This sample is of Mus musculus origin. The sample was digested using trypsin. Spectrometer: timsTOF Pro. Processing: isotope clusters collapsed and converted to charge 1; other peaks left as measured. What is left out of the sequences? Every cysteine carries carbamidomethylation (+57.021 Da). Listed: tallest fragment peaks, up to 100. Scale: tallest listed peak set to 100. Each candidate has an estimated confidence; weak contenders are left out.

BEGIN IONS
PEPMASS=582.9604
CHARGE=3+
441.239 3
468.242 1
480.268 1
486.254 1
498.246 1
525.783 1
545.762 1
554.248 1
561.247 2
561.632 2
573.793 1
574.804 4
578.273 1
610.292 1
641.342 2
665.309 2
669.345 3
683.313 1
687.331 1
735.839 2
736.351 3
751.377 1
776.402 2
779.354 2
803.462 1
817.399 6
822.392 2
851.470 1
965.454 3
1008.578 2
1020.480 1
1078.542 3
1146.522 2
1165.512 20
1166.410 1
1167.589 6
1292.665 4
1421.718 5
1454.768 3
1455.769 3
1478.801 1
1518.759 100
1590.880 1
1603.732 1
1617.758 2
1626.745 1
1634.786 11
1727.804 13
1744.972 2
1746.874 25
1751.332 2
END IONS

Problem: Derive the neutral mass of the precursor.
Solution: (m/z − 1.00728) × 3 = 1745.859 Da.

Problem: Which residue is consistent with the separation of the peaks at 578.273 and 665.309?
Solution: Measured gap 87.036 versus residue mass 87.032: a match to serine (S).

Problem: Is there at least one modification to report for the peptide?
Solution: Yes, as follows: hydroxyisobutyrylation on K5 and oxidation on M13.

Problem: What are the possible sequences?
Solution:
* IDPEK(+86.04)LSVNSHFM(+15.99)K (0.90)

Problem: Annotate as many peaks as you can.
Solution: 561.247 (y4-NH3), 561.632 (precursor-CH4SO 3+), 578.273 (y4), 665.309 (y5), 669.345 (b5), 751.377 (y12-NH3 2+), 779.354 (y6), 817.399 (y13 2+), 965.454 (y8), 1078.542 (y9), 1292.665 (y10), 1421.718 (y11), 1454.768 (y12-CH4SO), 1455.769 (y12-CH4SO iso1), 1518.759 (y12), 1746.874 (precursor)

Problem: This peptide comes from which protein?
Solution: Acyl carrier protein, mitochondrial (Ndufab1, Q9CR21), residues 93 to 106.

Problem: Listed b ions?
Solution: b5.

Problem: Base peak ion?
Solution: m/z 1518.759 is assigned as y12, that is, the last 12 residues (PEKLSVNSHFMK), charge 1+.

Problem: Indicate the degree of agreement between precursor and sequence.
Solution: From the calculated m/z, 582.9626, an error of -3.7 ppm follows.